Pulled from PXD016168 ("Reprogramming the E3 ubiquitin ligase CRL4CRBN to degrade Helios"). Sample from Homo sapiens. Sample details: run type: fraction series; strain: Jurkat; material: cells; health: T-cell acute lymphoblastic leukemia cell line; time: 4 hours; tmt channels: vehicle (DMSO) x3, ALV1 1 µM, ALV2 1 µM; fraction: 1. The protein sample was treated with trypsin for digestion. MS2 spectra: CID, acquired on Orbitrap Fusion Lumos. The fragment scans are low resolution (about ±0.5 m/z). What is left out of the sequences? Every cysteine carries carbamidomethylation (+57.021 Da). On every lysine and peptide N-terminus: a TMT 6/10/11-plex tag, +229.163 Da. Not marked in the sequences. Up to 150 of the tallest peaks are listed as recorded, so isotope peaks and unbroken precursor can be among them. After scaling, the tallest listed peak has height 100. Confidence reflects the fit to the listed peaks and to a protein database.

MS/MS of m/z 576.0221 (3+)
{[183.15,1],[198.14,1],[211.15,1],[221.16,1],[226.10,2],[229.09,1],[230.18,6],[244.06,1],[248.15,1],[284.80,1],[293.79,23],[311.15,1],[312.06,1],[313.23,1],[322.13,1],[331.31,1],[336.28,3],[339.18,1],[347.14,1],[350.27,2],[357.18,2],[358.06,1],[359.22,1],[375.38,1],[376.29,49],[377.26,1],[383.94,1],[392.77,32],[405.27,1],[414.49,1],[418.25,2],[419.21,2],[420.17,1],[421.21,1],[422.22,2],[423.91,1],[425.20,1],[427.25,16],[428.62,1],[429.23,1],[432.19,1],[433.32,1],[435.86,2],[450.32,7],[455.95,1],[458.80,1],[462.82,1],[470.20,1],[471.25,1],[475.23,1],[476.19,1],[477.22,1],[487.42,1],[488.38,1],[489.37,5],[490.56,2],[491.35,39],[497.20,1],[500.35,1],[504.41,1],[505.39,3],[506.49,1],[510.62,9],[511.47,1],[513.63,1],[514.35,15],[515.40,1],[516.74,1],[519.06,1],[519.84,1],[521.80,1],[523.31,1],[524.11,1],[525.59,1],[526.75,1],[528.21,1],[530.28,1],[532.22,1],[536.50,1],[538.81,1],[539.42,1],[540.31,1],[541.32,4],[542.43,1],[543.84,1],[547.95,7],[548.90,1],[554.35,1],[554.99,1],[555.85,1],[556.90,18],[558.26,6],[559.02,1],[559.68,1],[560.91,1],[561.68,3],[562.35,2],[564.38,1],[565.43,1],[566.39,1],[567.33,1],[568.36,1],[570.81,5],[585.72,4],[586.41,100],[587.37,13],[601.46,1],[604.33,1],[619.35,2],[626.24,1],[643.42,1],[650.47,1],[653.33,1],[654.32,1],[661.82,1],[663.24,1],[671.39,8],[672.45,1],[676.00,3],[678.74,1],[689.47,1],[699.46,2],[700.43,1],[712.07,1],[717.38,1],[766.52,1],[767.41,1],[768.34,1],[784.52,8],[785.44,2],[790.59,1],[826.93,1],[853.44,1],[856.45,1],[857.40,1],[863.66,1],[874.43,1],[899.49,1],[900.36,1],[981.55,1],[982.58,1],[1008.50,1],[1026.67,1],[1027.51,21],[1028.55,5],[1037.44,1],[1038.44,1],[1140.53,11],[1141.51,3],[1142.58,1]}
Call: AQEILS[Formyl]QLPIK
Match probability: 0.90
Modifications: formylation on S6
Theoretical neutral mass: 1725.0442 Da
Error: +0.1 ppm
Share of listed intensity explained: 65%
Source protein: Glutaredoxin-1 (GLRX, P35754)
Protein's organism: Homo sapiens
Residues the ladder does not order: A1-E3
Marked peaks: y3++ = 293.79, b4++ = 336.28, y4++ = 350.27, y1 = 376.29, y1 iso1 = 377.26, b5++ = 392.77, b6++ = 450.32, y2 = 489.37, y2 iso1 = 490.56, b7-H2O++ = 505.39, b7++ = 514.35, b3-NH3 = 541.32, b3-NH3 iso1 = 542.43, b3 = 558.26, b8++ = 570.81, y3 = 586.41, y3 iso1 = 587.37, b4 = 671.39, b4 iso1 = 672.45, b10++ = 676.00, y4 = 699.46, y4 iso1 = 700.43, b5 = 784.52, b5 iso1 = 785.44, b7 = 1027.51, b7 iso1 = 1028.55, b8 = 1140.53, b8 iso1 = 1141.51